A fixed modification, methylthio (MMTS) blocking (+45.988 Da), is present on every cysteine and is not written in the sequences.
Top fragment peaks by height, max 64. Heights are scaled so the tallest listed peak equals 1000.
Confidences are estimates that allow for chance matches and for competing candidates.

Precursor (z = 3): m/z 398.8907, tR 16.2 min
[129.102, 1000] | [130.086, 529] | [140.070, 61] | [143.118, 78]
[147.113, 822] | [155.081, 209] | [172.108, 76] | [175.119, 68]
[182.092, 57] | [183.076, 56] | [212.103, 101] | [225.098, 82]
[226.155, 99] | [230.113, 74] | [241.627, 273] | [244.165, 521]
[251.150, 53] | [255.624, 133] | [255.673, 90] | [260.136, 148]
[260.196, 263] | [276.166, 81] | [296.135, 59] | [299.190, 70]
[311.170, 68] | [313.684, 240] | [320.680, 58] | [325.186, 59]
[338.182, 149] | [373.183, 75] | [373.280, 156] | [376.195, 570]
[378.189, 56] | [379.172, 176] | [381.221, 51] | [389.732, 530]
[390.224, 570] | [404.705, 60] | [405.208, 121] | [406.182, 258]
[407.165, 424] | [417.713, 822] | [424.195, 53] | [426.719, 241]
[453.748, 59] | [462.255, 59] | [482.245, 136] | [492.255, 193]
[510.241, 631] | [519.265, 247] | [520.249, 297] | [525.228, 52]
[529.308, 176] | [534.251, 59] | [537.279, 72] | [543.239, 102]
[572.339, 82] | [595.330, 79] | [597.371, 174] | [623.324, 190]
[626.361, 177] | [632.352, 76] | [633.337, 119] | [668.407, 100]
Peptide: RESHIQTVPK
Probability: 99%
Elemental formula: C51H87N17O16
Precursor error: -1.2 ppm
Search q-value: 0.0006
Source protein: Ubiquitin-like domain-containing protein (AXG93_285s1340, A0A176VS16)
Protein positions: 138-147
Observed mass: 1193.650 Da
Order taken from the database: R1-S3
Annotated peaks:
147.113 y1
244.165 y2
572.339 y5
373.183 b3
510.241 b4
255.624 b4^2+
623.324 b5
376.195 b6^2+
426.719 b7^2+
129.102 y1-H2O
130.086 y1-NH3
226.155 y2-H2O
417.713 b7-H2O^2+
482.245 a4
595.330 a5
338.182 internal SHI

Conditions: The sample comes from Marchantia polymorpha. Protease for the digest: trypsin. MS instrument: Orbitrap Exploris 480 | fragmentation: HCD.